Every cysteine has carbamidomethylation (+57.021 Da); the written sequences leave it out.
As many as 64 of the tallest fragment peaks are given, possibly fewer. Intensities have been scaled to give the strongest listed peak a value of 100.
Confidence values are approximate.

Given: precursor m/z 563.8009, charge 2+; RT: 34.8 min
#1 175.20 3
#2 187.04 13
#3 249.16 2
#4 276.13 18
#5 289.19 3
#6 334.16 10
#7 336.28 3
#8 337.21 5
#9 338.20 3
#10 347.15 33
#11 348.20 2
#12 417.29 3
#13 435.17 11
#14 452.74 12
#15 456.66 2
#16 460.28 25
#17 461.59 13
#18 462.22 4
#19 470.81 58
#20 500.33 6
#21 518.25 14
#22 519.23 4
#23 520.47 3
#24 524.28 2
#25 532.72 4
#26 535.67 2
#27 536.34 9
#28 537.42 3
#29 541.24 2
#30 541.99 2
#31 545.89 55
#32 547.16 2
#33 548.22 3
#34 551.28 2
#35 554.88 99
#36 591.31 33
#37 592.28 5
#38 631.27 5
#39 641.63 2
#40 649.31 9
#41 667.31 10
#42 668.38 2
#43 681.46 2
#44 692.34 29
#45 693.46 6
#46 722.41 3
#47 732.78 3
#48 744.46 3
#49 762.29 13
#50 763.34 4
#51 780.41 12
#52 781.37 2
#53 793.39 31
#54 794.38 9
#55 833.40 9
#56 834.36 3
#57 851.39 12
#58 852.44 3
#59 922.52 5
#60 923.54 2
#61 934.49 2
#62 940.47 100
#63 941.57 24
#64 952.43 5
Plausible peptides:
1) SVFTTMLATR	99%
Modified residues: none; Calculated mass: 1125.5852 Da; Mass error: +1.8 ppm; Intensity explained: 81%; Bonds covered: 8 of 9; Protein: UPF0182 protein Rv3193c (Rv3193c, P9WFL3); Organism: Mycobacterium tuberculosis; Order not fixed by the main ion series: S1-V2
Peak assignments:
175.20 → y1 +R
276.13 → y2 +T
347.15 → y3 +A
460.28 → y4 +L
591.31 → y5 +M
692.34 → y6 +T
793.39 → y7 +T
940.47 → y8 +F
470.81 → y8++
187.04 → b2 +SV
334.16 → b3 +F
435.17 → b4 +T
536.34 → b5 +T
667.31 → b6 +M
780.41 → b7 +L
851.39 → b8 +A
952.43 → b9 +T
922.52 → y8-H2O
417.29 → b4-H2O
518.25 → b5-H2O
649.31 → b6-H2O
762.29 → b7-H2O
833.40 → b8-H2O
934.49 → b9-H2O
554.88 → parent-H2O++
519.23 → b5-H2O 13C
537.42 → b5 13C
592.28 → y5 13C
668.38 → b6 13C
693.46 → y6 13C
763.34 → b7-H2O 13C
781.37 → b7 13C
794.38 → y7 13C
834.36 → b8-H2O 13C
852.44 → b8 13C
923.54 → y8-H2O 13C
941.57 → y8 13C

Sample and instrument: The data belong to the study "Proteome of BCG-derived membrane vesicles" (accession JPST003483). Organism(s): Mycobacterium tuberculosis variant bovis BCG. Vesicle proteins (10 µg) separated by 12% SDS-PAGE, Coomassie stained, 4 gel pieces per lane excised, reduced, alkylated, trypsin in-gel digested; nanoLC-MS/MS on Orbitrap Velos Pro with Advance UHPLC. Experimental condition: strain: BCG; material: membrane vesicles; extract: SDS-PAGE in-gel tryptic digest. Protease for the digest: trypsin. Acquisition was done on LTQ Orbitrap Velos Pro. Fragment masses are of low resolution, good to about 0.5 m/z.